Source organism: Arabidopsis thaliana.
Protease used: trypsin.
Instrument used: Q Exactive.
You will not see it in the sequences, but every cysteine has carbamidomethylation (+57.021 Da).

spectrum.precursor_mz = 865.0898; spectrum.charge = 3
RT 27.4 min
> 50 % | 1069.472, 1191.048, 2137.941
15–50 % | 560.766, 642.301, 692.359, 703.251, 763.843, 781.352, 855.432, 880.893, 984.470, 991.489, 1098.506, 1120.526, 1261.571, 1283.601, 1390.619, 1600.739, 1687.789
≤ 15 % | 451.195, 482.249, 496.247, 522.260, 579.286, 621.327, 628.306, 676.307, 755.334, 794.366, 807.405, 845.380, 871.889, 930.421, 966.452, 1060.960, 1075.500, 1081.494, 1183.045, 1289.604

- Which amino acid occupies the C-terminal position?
  It is lysine (K).

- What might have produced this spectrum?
  LVPSEHKDSPLEYNEYAVYDPK, 99%

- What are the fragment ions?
  451.195 [int(PSEH)] | 522.260 [y4] | 579.286 [int(PSEHK)] | 621.327 [y5] | 692.359 [y6] | 794.366 [y20+++] | 855.432 [y7] | 966.452 [y8-H2O] | 984.470 [y8] | 1081.494 [y9-NH3] | 1098.506 [y9] | 1191.048 [y20++] | 1261.571 [y10] | 1390.619 [y11] | 1600.739 [y13] | 1687.789 [y14]